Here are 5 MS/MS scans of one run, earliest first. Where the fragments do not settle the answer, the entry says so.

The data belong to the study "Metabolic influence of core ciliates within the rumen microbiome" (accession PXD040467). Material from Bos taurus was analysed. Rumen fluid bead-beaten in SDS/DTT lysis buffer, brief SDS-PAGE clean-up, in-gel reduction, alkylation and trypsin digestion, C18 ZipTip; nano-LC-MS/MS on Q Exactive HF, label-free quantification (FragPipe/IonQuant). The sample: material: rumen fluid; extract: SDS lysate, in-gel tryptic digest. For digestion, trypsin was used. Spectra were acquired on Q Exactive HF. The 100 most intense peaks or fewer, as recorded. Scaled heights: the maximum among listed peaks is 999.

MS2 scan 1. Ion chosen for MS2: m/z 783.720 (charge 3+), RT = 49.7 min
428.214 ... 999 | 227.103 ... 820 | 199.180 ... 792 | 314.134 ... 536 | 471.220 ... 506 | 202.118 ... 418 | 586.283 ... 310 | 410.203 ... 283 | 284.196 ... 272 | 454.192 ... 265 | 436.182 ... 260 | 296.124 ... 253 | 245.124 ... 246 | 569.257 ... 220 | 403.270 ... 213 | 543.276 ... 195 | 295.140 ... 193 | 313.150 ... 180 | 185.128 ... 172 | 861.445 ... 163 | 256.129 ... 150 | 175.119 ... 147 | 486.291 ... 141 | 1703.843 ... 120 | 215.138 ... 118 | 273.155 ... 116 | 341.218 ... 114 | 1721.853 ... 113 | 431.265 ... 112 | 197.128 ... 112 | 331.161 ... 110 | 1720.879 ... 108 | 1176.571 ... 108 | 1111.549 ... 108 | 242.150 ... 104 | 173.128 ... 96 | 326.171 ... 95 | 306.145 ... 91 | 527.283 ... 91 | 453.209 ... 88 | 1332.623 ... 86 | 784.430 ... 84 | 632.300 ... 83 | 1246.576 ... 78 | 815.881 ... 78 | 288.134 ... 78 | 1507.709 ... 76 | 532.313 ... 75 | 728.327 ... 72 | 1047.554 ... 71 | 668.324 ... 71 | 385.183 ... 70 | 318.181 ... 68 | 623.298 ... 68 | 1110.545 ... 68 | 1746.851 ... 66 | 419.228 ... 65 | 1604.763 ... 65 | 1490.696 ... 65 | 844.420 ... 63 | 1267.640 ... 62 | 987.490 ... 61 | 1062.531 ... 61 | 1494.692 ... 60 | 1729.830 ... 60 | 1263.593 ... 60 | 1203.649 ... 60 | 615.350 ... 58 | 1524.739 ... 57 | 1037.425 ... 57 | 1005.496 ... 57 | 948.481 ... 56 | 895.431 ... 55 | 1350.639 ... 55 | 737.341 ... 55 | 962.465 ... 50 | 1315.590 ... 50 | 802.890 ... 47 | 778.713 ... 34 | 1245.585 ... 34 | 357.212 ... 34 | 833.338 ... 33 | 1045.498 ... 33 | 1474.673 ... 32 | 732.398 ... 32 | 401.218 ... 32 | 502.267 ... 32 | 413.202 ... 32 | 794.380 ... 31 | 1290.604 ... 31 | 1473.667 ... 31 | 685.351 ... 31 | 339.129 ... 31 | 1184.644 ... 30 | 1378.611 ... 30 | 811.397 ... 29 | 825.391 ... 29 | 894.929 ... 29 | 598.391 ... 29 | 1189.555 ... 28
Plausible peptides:
  QDINIMATVVEEGTGVEANTTR as its M+1 isotope (prob. 0.25)
Ion assignments:
175.12  y1+
453.21  b4-H2O+
454.19  b4-NH3+
471.22  b4+
632.30  y12++
948.48  y9+
987.49  y10-H2O+
1005.50  y10+
1110.55  y21++
1245.59  y12-H2O+
1263.59  y12+
1746.85  y17-H2O+

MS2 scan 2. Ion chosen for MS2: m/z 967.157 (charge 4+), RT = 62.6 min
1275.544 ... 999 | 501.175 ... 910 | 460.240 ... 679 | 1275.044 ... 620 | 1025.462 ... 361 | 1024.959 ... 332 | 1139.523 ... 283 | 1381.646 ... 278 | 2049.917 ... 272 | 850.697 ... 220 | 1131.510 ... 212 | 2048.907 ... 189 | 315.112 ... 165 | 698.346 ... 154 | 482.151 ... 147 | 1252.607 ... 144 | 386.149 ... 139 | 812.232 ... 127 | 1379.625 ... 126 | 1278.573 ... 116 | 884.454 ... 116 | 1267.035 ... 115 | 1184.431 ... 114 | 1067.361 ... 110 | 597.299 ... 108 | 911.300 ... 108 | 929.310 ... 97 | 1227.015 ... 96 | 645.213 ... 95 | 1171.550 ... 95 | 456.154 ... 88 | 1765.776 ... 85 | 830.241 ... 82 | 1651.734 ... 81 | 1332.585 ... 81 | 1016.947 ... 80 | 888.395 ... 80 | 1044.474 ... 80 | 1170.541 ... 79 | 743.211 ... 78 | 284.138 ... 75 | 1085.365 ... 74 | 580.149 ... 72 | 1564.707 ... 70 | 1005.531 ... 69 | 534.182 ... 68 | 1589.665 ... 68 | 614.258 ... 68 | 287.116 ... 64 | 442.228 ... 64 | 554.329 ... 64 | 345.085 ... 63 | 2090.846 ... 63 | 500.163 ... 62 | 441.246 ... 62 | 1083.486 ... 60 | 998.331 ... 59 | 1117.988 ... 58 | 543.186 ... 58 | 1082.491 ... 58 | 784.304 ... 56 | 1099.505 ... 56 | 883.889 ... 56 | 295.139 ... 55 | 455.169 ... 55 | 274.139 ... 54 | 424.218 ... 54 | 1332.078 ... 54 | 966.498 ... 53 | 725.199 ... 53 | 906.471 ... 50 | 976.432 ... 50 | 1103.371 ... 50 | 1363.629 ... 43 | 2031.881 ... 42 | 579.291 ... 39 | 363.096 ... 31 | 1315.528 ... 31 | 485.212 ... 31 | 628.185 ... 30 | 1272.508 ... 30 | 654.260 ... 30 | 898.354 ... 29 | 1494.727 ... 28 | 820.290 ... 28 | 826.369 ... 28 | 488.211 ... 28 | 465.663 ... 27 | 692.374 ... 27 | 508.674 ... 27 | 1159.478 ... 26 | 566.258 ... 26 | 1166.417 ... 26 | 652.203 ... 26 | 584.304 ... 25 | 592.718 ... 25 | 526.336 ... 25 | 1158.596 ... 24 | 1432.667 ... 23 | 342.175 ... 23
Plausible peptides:
  DSC[Carbamidomethyl]GC[Carbamidomethyl]YSVSSVLPGC[Carbamidomethyl]ADPWNSGQTFSC[Carbamidomethyl]SVTHPESK as its M+2 isotope (prob. 0.99)
Ion assignments:
274.14  SVS internal
284.14  PW internal
315.11  PGC[Carbamidomethyl] internal
345.09  b3-H2O+
363.10  b3+
386.15  PGC[Carbamidomethyl]A internal
442.23  y4-H2O+
460.24  y4+
485.21  PWNS internal
501.18  PGC[Carbamidomethyl]AD internal
566.26  y10++
579.29  y5-H2O+
580.15  b5+
597.30  y5+
698.35  y6+
725.20  b6-H2O+
743.21  b6+
812.23  b7-H2O+
826.37  y15++
830.24  b7+
911.30  b8-H2O+
929.31  b8+
976.43  y17++
998.33  b9-H2O+
1024.96  y18++
1025.46  y18++ iso1
1044.47  y9+
1085.37  b10-H2O+
1103.37  b10+
1117.99  y20++
1131.51  y10+
1184.43  b11-H2O+
1275.04  y23++
1275.54  y23++ iso1
1278.57  y11+
1315.53  b12+
1379.63  y12+
1564.71  y14+
1651.73  y15+
1765.78  y16+
2031.88  y18-NH3+
2048.91  y18+
2049.92  y18+ iso1

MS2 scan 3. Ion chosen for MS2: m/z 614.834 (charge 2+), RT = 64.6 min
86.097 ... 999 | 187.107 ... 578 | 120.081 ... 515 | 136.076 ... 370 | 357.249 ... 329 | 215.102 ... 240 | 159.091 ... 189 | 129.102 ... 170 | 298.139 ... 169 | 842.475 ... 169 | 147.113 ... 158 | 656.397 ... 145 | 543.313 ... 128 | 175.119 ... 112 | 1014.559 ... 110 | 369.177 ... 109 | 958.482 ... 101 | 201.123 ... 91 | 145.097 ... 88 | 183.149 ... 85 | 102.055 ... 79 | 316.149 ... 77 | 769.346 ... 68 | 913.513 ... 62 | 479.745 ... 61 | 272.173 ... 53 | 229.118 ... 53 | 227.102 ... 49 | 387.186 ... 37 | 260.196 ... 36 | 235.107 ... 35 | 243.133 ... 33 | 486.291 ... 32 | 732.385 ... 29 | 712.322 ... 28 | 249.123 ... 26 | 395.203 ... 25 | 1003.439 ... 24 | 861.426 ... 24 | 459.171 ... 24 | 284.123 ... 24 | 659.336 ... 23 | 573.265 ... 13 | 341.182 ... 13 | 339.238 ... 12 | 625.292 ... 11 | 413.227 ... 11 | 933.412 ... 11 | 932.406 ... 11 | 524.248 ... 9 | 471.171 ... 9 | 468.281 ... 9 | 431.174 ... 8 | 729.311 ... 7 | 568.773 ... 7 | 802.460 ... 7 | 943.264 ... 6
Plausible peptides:
  N[Deamidated]VTAWLGEPLK (prob. 0.99)
Ion assignments:
86.10  Imm-L/I
102.06  Imm-E
129.10  y1-H2O+
147.11  y1+
159.09  Imm-W
187.11  a2+
201.12  VT internal
215.10  b2+
227.10  EP internal
260.20  y2+
284.12  GEP internal
298.14  b3-H2O+
316.15  b3+
339.24  y3-H2O+
357.25  y3+
369.18  b4-H2O+
387.19  b4+
413.23  y7-NH3++
468.28  y4-H2O+
486.29  y4+
543.31  y5+
573.27  b5+
656.40  y6+
842.48  y7+
913.51  y8+
1014.56  y9+

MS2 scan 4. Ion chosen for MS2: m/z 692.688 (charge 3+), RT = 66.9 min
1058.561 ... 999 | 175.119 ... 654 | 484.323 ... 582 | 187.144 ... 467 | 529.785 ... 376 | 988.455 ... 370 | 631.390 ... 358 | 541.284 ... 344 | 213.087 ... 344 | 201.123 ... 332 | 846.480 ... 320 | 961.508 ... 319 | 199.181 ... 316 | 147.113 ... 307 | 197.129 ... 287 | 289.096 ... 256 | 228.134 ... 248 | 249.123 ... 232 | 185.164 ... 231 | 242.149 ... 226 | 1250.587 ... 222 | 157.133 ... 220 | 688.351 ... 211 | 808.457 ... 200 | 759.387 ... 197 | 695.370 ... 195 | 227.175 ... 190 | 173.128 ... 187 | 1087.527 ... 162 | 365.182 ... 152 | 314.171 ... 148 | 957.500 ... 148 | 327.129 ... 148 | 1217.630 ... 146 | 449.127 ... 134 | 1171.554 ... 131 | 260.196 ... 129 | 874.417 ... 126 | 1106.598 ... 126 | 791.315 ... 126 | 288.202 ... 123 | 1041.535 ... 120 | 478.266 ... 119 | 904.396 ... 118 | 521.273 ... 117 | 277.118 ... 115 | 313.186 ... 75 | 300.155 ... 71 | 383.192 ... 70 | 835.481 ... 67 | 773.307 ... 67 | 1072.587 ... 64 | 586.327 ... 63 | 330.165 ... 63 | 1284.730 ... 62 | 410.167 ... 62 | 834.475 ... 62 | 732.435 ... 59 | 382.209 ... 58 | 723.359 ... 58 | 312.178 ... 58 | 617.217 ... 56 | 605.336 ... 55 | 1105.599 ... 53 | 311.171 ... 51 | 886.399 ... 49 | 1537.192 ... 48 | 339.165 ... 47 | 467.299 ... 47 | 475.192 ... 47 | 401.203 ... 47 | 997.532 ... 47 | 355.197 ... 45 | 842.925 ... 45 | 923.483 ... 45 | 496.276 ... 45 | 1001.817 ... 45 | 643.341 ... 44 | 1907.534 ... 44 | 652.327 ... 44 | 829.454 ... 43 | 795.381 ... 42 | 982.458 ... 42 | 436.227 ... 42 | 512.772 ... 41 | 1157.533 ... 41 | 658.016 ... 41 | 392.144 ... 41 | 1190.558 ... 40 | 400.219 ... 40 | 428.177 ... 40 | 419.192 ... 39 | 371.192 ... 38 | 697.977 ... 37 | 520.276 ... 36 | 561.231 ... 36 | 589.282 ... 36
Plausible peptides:
  GVC[Carbamidomethyl]QC[Carbamidomethyl]SVILPDNTFPVLR as its M+1 isotope (prob. 0.99)
Ion assignments:
175.12  y1+
288.20  y2+
327.13  PDN internal
428.18  PDNT internal
449.13  C[Carbamidomethyl]QC[Carbamidomethyl] internal
467.30  y4-NH3+
475.19  QC[Carbamidomethyl]SV internal
484.32  y4+
521.27  y9-NH3++
529.79  y9++
586.33  y10++
631.39  y5+
732.44  y6+
773.31  b7-H2O+
791.32  b7+
829.45  y7-NH3+
846.48  y7+
904.40  b8+
961.51  y8+
1041.54  y9-NH3+
1058.56  y9+
1284.73  y11+

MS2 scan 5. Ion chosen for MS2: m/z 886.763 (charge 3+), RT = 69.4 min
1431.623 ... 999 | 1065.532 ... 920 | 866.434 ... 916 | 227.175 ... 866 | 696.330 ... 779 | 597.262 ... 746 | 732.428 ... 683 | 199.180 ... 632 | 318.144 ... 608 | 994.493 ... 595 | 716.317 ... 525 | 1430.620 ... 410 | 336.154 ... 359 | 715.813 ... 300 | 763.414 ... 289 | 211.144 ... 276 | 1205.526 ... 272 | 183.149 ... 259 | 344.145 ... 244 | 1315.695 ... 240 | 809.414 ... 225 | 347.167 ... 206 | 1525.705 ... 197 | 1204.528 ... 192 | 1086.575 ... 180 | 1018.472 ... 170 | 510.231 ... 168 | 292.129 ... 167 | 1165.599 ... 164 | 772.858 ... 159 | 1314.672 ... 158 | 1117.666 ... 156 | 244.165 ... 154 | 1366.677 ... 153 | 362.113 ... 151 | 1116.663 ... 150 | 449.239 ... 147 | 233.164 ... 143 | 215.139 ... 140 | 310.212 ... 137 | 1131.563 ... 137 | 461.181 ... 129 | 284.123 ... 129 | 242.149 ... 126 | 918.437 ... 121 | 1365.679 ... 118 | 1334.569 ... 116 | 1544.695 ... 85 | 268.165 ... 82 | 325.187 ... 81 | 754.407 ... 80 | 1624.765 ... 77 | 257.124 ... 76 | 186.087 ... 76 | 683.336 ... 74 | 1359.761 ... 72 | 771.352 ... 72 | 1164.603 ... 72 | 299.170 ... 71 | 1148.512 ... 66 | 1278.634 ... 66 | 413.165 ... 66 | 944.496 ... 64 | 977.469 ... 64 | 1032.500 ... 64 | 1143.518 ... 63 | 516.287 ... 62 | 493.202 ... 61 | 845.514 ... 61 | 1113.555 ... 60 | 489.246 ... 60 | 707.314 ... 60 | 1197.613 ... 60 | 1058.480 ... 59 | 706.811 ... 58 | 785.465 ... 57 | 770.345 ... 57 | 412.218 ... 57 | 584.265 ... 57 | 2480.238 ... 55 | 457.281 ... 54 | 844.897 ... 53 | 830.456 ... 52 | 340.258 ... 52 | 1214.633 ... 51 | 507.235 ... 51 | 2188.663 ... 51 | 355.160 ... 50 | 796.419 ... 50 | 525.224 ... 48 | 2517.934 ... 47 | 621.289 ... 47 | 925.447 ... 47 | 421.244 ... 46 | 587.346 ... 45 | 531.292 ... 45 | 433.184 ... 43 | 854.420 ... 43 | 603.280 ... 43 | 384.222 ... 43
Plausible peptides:
  STFLGDSGGPLVC[Carbamidomethyl]SNVAQGIVSYGDR as its M+2 isotope (prob. 0.99)
Ion assignments:
257.12  AQG internal
268.17  GPL internal
299.17  VAQ internal
310.21  PLV internal
318.14  b3-H2O+
325.19  GGPL internal
336.15  b3+
347.17  y3+
362.11  C[Carbamidomethyl]SN internal
421.24  a4+
449.24  b4+
461.18  VC[Carbamidomethyl]SN internal
493.20  y4-NH3+
510.23  y4+
597.26  y5+
603.28  b6-H2O+
621.29  b6+
683.34  y13++
696.33  y6+
809.41  y7+
866.43  y8+
977.47  y9-NH3+
994.49  y9+
1032.50  b11+
1065.53  y10+
1113.56  b12-H2O+
1131.56  b12+
1164.60  y11+
1165.60  y11+ iso1
1278.63  y12+
1365.68  y13+
1366.68  y13+ iso1
1525.71  y14+
1624.77  y15+